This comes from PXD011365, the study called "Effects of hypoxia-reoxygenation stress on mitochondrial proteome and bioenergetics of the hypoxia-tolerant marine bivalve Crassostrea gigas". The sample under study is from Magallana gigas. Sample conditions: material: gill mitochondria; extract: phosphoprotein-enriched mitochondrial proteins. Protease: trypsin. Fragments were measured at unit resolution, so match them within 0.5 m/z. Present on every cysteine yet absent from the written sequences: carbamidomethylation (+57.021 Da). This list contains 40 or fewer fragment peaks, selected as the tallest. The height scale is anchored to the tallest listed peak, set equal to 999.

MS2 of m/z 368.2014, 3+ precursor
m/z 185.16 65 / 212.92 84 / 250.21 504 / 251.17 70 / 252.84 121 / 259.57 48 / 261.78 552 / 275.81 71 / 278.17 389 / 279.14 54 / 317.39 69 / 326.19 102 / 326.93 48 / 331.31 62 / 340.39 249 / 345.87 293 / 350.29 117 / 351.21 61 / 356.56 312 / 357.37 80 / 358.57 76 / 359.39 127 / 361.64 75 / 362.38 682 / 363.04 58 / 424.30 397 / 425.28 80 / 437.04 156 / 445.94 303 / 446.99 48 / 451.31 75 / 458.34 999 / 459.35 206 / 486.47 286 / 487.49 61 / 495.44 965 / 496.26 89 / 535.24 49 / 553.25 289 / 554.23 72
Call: LVHSLEYNK [firm, 99%]
Modifications: none; Calculated mass: 1101.5819 Da; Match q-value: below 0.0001; Observed mass: 1101.582 Da
Fragment matches: 185.16 [a2], 212.92 [y3²⁺ or b2], 275.81 [b5²⁺], 340.39 [b6²⁺], 350.29 [b3], 362.38 [p-H2O³⁺], 424.30 [y3], 425.28 [y3 iso1], 445.94 [y7²⁺], 486.47 [y8-H2O²⁺], 495.44 [y8²⁺], 553.25 [y4], 554.23 [y4 iso1]